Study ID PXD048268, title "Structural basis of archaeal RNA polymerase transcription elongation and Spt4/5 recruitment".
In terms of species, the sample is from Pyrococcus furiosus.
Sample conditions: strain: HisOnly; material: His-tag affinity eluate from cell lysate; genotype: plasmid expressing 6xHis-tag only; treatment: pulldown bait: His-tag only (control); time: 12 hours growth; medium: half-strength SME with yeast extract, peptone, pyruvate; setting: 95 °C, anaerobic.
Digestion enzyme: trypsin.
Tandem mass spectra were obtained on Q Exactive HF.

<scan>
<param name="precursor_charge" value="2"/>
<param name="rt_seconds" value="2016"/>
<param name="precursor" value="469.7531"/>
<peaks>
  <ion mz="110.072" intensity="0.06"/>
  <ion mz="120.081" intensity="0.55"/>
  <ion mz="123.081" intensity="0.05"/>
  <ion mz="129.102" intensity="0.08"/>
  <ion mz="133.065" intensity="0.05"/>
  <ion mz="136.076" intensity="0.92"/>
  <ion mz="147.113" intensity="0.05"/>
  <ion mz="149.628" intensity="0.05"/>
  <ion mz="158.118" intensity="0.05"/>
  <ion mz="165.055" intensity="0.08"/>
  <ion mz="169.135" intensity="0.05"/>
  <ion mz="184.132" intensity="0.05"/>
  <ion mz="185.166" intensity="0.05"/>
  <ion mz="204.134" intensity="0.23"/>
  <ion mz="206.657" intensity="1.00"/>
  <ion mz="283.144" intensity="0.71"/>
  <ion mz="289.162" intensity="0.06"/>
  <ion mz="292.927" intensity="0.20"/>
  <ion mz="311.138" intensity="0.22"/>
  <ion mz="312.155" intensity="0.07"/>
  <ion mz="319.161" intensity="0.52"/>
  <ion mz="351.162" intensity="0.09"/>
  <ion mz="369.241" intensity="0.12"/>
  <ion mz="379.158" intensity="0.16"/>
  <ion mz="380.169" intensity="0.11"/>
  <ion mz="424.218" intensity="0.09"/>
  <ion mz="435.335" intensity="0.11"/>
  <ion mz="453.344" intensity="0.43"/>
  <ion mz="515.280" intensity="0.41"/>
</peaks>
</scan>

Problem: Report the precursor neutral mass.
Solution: M = (m/z − 1.00728) × 2 = 937.492 Da.

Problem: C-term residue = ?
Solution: Lysine, symbol K.

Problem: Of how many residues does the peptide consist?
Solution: Length: 8 residues.

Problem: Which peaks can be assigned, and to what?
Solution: y1 +K at 147.113, y2 +G at 204.134, y3 +D at 319.161, y5 +PV at 515.280, b2 +YF at 311.138, b3 +L at 424.218, y1-H2O at 129.102, a2 at 283.144, internal PVD at 312.155, imm(F) at 120.081, imm(Y) at 136.076

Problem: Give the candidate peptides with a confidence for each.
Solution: YFLPVDGK
Reliability: 98%